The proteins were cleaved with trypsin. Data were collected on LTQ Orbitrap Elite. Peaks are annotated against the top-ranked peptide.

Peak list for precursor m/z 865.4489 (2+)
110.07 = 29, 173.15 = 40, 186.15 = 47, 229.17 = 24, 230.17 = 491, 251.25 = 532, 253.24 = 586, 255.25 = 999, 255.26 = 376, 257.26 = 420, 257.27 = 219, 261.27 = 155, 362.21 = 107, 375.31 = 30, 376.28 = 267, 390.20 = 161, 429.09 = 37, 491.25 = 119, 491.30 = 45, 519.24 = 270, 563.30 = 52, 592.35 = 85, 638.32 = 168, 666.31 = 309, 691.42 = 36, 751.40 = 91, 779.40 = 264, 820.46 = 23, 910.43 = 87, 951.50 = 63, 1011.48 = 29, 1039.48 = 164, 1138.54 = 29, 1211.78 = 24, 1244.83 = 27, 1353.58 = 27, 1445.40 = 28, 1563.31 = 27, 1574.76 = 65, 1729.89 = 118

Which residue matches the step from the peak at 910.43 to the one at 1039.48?
Observed 129.05, residue mass 129.04, matched to glutamate (E).

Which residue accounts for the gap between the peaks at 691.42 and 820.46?
A difference of 129.04 is observed; it matches glutamate (E), residue mass 129.04.

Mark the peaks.
whole tag = 230.17, a1 = 362.21, y1 = 376.28, b1 = 390.20, a2 = 491.25, y2 = 491.30, b2 = 519.24, y3 = 592.35, a3 = 638.32, b3 = 666.31, y4 = 691.42, a4 = 751.40, b4 = 779.40, y5 = 820.46, b5 = 910.43, y6 = 951.50, a6 = 1011.48, b6 = 1039.48, b7 = 1138.54, parent = 1729.89

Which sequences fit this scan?
1. [+229.1629]-C[+57.0215]EFIMEVTDK[+229.1629] - 0.99

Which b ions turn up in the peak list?
b1, b2, b3, b4, b5, b6 and b7.